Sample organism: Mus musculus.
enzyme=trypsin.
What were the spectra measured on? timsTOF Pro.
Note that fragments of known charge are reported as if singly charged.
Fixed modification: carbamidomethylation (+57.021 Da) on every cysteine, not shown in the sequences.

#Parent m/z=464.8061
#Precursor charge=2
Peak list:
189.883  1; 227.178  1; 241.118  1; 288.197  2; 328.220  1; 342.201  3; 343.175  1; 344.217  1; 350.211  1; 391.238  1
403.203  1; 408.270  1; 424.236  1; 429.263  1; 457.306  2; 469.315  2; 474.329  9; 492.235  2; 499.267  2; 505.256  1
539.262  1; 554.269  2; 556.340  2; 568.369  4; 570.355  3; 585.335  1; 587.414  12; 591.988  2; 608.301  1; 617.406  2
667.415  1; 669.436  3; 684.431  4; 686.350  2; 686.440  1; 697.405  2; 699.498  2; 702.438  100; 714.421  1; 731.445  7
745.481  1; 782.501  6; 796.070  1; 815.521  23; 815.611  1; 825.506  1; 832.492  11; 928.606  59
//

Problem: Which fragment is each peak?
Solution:
- 227.178: b2+
- 328.220: internal-IK[+86.0368]
- 342.201: b3+
- 344.217: y2-NH3+
- 408.270: y6++
- 457.306: y3-NH3+
- 474.329: y3+
- 568.369: b5+
- 587.414: y4+
- 684.431: y5-H2O+
- 702.438: y5+
- 782.501: b6+
- 815.521: y6+
- 928.606: parent+

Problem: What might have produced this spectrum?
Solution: ILDLIK[+86.0368]K (0.90)

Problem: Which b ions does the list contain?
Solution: b2, b3, b5 and b6.

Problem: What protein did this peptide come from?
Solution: Probable ATP-dependent RNA helicase DDX6 (Ddx6, P54823), residues 226 to 232 (not unique: other genes encoding it, 1).